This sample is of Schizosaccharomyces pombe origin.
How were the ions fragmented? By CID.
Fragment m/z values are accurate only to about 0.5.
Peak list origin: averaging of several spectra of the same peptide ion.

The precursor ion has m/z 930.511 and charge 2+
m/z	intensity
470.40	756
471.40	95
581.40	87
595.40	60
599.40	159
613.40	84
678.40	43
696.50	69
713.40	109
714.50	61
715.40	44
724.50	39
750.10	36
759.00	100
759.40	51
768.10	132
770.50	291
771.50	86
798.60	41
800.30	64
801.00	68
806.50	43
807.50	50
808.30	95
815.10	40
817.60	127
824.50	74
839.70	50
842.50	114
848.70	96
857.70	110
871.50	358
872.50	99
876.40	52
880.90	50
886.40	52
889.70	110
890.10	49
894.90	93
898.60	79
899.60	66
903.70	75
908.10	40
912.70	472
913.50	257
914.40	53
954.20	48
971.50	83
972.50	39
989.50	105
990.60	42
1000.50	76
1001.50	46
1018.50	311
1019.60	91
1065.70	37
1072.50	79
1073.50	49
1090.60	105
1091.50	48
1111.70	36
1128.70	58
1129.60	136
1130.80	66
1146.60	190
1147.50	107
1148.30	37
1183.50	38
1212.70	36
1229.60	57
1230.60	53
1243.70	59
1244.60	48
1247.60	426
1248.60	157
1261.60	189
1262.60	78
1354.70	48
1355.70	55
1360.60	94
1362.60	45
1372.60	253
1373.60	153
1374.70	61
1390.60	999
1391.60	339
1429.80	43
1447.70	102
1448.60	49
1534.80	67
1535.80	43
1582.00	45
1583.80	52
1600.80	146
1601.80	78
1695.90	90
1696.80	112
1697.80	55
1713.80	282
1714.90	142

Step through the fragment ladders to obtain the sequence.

The precursor at m/z 930.511 with charge 2+ has a neutral mass of 1859.007 Da.

Stepping through the y ions from the C-terminus, beginning from water plus a proton (19.018):
y? 470.40: +451.38 = residues not identified by this step
y? 599.40: +129.00 = E
y? 713.40: +114.00 = N
y? 770.50: +57.10 = G
y? 871.50: +101.00 = T
y? 1018.50: +147.00 = a mass that would fit F, or M(+15.99)
y? 1146.60: +128.10 = K/Q
y? 1247.60: +101.00 = T
y? 1360.60: +113.00 = L/I
y? 1447.70: +87.10 = S
y? 1534.80: +87.10 = S
Remainder from the last y ion to MH+: 325.21 = residues not identified by this step

In the b series, reading runs from the N-terminus and begins at a proton (1.007):
b? 613.40: +612.39 = residues not identified by this step
b? 842.50: +229.10 = maybe D + N, or K/Q + T; order not shown
b? 989.50: +147.00 = a mass that would fit F, or M(+15.99)
b? 1090.60: +101.10 = T
b? 1261.60: +171.00 = maybe G + N; order not shown
b? 1390.60: +129.00 = E
b? 1600.80: +210.20 = maybe L/I + P; order not shown
b? 1713.80: +113.00 = L/I
From the last b ion up to MH+ less water: 128.20 = K/Q

Combined: [325.21 Da]SSLT(K/Q)[147.00 Da]TGNE[210.20 Da]L(K/Q). These steps give only the mass of each gap. L stands for leucine or isoleucine, which have the same mass.

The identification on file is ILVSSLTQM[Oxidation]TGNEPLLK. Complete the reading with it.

Gap 325.21 -> ILV (325.237)
Gap 147.00 -> M[Oxidation] (147.035)
Gap 210.20 -> PL (210.137)
Whole peptide: calculated 1859.007 Da, measured 1859.007.

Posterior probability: 0.99
Fragment annotation: y4 = 470.40; y4 13C = 471.40; y5-H2O = 581.40; b6-H2O = 595.40; y5 = 599.40; b6 = 613.40; y6 = 713.40; y13++ = 724.50; y14-H2O++ = 759.00; y14++ = 768.10; y7 = 770.50; y7 13C = 771.50; y15++ = 817.60; b8-H2O = 824.50; b8 = 842.50; y8 = 871.50; y8 13C = 872.50; b9-H2O = 971.50; b9 = 989.50; b9 13C = 990.60; y9-H2O = 1000.50; y9 = 1018.50; y9 13C = 1019.60; b10-H2O = 1072.50; b10 = 1090.60; b10 13C = 1091.50; b11-H2O = 1129.60; y10 = 1146.60; y11-H2O = 1229.60; b12-H2O = 1243.70; y11 = 1247.60; y11 13C = 1248.60; b12 = 1261.60; b12 13C = 1262.60; y12 = 1360.60; b13-H2O = 1372.60; b13-H2O 13C = 1373.60; b13 = 1390.60; b13 13C = 1391.60; y13-H2O = 1429.80; y13 = 1447.70; y13 13C = 1448.60; y14 = 1534.80; y14 13C = 1535.80; b15-NH3 = 1583.80; b15 = 1600.80; b15 13C = 1601.80; b16-H2O = 1695.90; b16-NH3 = 1696.80; b16-NH3 13C = 1697.80; b16 = 1713.80; b16 13C = 1714.90